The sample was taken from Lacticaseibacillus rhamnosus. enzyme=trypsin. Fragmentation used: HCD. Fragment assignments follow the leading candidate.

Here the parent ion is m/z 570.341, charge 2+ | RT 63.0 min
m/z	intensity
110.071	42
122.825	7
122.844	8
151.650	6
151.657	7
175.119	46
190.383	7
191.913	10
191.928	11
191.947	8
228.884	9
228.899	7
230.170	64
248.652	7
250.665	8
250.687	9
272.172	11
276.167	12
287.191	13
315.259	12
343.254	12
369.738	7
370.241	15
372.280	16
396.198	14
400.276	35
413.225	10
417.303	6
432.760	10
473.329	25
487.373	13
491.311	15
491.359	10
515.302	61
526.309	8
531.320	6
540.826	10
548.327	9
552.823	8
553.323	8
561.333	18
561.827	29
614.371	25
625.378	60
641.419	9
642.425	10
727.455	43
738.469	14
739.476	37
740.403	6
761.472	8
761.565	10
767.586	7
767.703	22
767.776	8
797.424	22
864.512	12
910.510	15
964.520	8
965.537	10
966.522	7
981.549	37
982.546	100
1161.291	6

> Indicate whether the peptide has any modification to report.
Yep: a TMT 6/10/11-plex tag on the N-terminus.

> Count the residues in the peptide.
8 amino acid residues.

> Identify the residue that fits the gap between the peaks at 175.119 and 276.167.
A residue mass of 101.048, that of threonine (T), matches the observed gap of 101.048.

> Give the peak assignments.
- 175.119: y1 +R
- 276.167: y2 +T
- 413.225: y3 +H
- 526.309: y4 +I
- 625.378: y5 +V
- 740.403: y6 +D
- 797.424: y7 +G
- 343.254: b1 +[TMT6plex]-L
- 400.276: b2 +G
- 515.302: b3 +D
- 614.371: b4 +V
- 727.455: b5 +I
- 864.512: b6 +H
- 432.760: b6^2+
- 396.198: y3-NH3
- 315.259: a1
- 372.280: a2
- 561.333: prec-H2O^2+
- 561.827: prec-NH3^2+
- 110.071: immonium H
- 230.170: intact tag

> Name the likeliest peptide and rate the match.
[TMT6plex]-LGDVIHTR, probability 99%

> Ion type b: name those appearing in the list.
b1, b2, b3, b4, b5 and b6.

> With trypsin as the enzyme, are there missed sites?
No, none.

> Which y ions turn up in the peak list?
y1, y2, y3, y4, y5, y6 and y7.